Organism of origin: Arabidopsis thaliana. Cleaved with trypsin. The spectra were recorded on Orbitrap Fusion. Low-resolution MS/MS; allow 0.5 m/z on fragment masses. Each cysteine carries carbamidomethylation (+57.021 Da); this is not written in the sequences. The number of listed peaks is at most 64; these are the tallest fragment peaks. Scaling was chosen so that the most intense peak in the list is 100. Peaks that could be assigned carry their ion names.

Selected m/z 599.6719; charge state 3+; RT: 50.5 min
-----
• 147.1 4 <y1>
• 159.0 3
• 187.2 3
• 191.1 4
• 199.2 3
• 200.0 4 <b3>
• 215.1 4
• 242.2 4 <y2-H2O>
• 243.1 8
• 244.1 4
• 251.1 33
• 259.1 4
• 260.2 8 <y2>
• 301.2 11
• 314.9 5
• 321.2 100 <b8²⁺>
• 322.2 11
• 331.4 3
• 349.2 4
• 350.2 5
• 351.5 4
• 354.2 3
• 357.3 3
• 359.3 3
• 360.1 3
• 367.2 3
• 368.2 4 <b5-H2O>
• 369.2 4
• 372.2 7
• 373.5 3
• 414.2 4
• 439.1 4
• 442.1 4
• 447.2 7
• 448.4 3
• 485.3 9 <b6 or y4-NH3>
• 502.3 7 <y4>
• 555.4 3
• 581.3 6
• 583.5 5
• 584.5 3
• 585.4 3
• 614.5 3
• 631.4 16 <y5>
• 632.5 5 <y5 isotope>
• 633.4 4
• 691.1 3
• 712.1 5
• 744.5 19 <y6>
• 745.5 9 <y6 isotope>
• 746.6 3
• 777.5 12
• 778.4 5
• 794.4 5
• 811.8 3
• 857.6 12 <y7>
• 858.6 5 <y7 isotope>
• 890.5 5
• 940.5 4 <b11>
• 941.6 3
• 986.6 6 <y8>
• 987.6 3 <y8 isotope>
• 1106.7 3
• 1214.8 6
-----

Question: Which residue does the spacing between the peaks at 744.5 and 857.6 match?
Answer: For a gap of 113.1, the match is leucine or isoleucine (L/I), with residue mass 113.1.

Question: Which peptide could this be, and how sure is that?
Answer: {"AAGADVVGGLELIEEILK": 0.99}

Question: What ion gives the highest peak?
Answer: Ion: b8²⁺. m/z: 321.2. Corresponds to the first 8 residues (AAGADVVG), charge 2+.

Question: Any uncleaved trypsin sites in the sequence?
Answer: The peptide contains none.

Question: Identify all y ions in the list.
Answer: y1, y2, y4, y5, y6, y7 and y8.